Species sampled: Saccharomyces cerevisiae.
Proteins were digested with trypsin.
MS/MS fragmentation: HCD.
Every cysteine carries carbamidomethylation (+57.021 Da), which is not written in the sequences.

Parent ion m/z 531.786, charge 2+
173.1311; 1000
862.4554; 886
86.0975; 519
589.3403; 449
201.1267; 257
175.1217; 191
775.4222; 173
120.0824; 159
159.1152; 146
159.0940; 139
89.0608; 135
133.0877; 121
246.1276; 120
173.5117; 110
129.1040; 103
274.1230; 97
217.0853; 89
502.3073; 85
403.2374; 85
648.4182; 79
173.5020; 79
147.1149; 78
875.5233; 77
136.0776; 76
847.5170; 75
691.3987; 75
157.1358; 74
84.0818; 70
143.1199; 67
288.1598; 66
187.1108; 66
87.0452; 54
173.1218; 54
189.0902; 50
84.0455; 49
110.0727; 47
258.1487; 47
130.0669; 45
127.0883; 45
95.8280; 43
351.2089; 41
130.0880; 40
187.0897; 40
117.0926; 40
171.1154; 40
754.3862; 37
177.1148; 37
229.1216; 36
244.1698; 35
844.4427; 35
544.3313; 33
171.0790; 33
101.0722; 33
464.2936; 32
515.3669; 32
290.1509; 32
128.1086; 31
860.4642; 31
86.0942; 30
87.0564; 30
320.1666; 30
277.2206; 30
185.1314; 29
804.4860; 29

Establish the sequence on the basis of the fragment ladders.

Precursor at m/z 531.786 and 2+, hence neutral mass 1061.557 Da.

y ladder, read from the C-terminal end, beginning with water plus a proton (19.018):
y1 175.1217: +156.1039 = R
y2 290.1509: +115.0292 = D
y3 403.2374: +113.0865 = L/I
y4 502.3073: +99.0699 = V
y5 589.3403: +87.0330 = S
y6 775.4222: +186.0819 = W
y7 862.4554: +87.0332 = S
Intact peptide (MH+) less the final y ion: 200.11 = possibly L/I + S, or T + V (order not shown)

Reading the b ions from the N-terminus, with a proton (1.007) as the start:
b2 201.1267: +200.1194 = possibly L/I + S, or T + V (order not shown)
b3 288.1598: +87.0331 = S

From these steps alone: [gap 200.1194]SWSVLDR. Any L could be I.

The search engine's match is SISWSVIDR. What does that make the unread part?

200.1194: SI, 200.116 by calculation
The whole peptide comes to 1061.551 Da, against 1061.557 measured.

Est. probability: 0.99
Ion assignments:
86.10 immonium L/I
159.09 immonium W
159.12 int SV-CO
173.13 a2
175.12 y1
187.11 int SV
201.13 b2
229.12 int ID
246.13 int SW-CO
274.12 int SW
288.16 b3
290.15 y2
403.24 y3
502.31 y4
589.34 y5
775.42 y6
844.44 y7-H2O
862.46 y7